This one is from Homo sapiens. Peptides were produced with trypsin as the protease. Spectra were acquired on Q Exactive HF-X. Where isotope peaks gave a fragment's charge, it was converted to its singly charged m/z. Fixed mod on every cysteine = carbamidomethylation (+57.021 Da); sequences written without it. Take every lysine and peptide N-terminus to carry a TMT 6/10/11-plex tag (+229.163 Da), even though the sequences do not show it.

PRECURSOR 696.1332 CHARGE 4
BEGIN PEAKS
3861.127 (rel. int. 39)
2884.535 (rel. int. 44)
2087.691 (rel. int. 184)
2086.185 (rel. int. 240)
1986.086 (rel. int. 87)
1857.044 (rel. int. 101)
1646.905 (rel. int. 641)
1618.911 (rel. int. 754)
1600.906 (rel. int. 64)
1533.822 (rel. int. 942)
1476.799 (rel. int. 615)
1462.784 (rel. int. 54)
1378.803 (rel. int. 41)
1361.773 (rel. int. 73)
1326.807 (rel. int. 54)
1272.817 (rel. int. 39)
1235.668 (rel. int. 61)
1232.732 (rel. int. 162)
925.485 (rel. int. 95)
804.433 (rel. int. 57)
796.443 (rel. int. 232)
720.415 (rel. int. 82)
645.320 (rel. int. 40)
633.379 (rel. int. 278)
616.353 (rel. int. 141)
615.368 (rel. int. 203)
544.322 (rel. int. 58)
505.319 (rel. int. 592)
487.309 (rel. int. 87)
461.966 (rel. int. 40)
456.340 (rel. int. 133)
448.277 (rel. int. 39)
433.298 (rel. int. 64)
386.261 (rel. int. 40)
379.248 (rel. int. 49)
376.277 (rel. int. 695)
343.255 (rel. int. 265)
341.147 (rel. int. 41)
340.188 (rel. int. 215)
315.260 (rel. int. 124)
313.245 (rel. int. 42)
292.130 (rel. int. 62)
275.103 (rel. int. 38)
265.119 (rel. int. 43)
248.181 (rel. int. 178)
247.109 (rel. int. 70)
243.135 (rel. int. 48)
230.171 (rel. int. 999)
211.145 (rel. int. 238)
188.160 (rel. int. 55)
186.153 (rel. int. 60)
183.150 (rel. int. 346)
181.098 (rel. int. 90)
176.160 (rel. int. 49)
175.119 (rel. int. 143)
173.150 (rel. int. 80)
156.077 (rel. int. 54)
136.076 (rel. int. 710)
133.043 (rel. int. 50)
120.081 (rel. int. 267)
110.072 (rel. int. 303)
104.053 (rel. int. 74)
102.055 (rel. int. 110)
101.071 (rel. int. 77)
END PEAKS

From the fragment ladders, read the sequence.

The neutral mass of the precursor (m/z 696.1332, 4+) is 2780.504 Da.

y ions read from the C-terminal end; the starting point is water plus a proton (19.018):
y1 376.277: +357.259 = K(+229.16)
y2 505.319: +129.042 = E
y3 633.379: +128.060 = Q
y4 796.443: +163.064 = Y
y5 925.485: +129.042 = E
How far from the last y ion to MH+? 1856.03 = an unassigned stretch

The b-ion series, read from the N-terminus, with a start of 1.007 (one proton):
b1 343.255: +342.248 = L/I with the terminal +229.16
b2 456.340: +113.085 = L/I
b ion 804.433: +348.093 = an unassigned stretch
b ion 1232.732: +428.299 = a gap, perhaps A + K(+229.16)
b ion 1361.773: +129.041 = E
b ion 1476.799: +115.026 = possibly D
b ion 1533.822: +57.023 = G
b ion 1646.905: +113.083 = L/I
b ion 1857.044: +210.139 = a gap, perhaps L/I + P
b ion 1986.086: +129.042 = E

These steps get as far as LL<348.093><428.299>E<115.026>GL<210.139>EYQEK, leaving the gaps open. Read L as L or I.

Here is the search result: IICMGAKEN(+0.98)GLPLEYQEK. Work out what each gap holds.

348.093 = C(+57.02)MG (calculated 348.093)
428.299 = AK(+229.16) (calculated 428.295)
115.026 = N(+0.98) (calculated 115.027)
210.139 = PL (calculated 210.137)
Calculated mass 2780.506 Da; observed 2780.504 Da.

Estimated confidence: near certain, 98%
What each peak is:
ion	m/z
Q immonium	101.071
E immonium	102.055
M immonium	104.053
C(cam) immonium	133.043
Y immonium	136.076
internal LP-CO	183.150
internal LP	211.145
whole tag	230.171
internal LE	243.135
internal YQ	292.130
a1	315.260
internal PLE	340.188
b1	343.255
y1	376.277
b2	456.340
y2-H2O	487.309
y2	505.319
y3-H2O	615.368
y3-NH3	616.353
y3	633.379
y4	796.443
b5	804.433
y5	925.485
b7	1232.732
b8	1361.773
b9	1476.799
b10	1533.822
a11	1618.911
b11	1646.905
b13	1857.044
b14	1986.086